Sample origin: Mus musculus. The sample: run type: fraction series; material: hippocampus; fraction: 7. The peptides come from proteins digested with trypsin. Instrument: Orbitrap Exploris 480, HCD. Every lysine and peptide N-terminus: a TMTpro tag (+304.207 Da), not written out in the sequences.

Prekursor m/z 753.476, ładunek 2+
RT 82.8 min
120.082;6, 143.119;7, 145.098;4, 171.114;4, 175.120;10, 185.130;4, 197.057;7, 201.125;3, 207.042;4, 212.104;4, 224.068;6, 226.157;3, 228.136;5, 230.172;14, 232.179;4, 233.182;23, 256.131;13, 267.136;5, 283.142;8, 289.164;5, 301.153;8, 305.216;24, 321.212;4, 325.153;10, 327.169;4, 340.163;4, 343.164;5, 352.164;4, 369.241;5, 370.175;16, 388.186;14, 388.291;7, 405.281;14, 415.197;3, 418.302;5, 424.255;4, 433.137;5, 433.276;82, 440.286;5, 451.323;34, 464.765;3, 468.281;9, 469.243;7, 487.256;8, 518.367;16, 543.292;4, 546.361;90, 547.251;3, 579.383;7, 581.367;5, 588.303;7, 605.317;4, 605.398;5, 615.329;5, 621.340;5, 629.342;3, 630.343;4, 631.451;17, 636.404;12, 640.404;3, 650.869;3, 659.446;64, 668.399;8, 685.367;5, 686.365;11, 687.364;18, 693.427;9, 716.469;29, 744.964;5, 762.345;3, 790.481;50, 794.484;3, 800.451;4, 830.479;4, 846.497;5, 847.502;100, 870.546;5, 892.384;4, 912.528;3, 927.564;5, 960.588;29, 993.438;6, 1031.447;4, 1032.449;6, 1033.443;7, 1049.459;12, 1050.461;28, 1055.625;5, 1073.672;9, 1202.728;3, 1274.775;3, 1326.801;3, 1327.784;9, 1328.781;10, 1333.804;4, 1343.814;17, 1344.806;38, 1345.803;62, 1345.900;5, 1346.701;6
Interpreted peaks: 451.323 y1+ +K; 579.383 y2+ +Q; 636.404 y3+ +G; 693.427 y4+ +G; 790.481 y5+ +P; 847.502 y6+ +G; 424.255 y6++; 960.588 y7+ +I; 1073.672 y8+ +L; 433.276 b1+ +Q; 546.361 b2+ +L; 659.446 b3+ +I; 716.469 b4+ +G; 870.546 b6+ +PG; 927.564 b7+ +G; 1055.625 b8+ +Q; 830.479 y6-NH3+; 405.281 a1+; 518.367 a2+; 631.451 a3+; 744.964 parent-NH3++; 143.119 internal IG-CO; 171.114 internal IG; 212.104 internal GPG; 340.163 internal PGGQ; 305.216 whole tag
Best hit: QLIGPGGQK
Estimated probability: 0.99
PTMs: only the fixed ones
Matched intensity: 52%
Protein: Centriolar and ciliogenesis-associated protein HYLS1 (Hyls1, Q9CXX0)